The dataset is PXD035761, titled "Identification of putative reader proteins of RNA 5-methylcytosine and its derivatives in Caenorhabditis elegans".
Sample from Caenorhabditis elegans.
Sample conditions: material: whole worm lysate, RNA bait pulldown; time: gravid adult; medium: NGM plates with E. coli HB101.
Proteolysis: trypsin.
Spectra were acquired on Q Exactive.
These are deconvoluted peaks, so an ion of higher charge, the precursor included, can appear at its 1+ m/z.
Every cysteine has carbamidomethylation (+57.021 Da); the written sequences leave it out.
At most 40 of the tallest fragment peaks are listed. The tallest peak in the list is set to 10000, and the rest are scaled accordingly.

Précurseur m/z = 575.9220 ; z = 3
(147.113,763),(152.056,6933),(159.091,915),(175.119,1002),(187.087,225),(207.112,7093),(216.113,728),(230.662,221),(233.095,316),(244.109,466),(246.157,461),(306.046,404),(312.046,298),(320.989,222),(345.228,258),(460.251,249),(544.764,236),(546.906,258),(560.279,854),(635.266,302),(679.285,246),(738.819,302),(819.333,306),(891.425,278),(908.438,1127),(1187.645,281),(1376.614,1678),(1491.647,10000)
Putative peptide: SFDCQLRDEDN(deam)AVR (0.98)
Elemental formula: C69H108N22O28S | Mass error: +1.0 ppm | Share of listed intensity explained: 57% | Bonds covered: 7 of 13 | Source protein: WD repeat-containing protein 89 (CELE_T18D3.1, Q22540) | Position in protein: 184-197 | Observed mass: 1724.744 Da
Peak labels: 175.119 is y1, 207.112 is a2, 345.228 is y3, 460.251 is y4, 544.764 is y9++, 819.333 is y7, 1376.614 is y11, 1491.647 is y12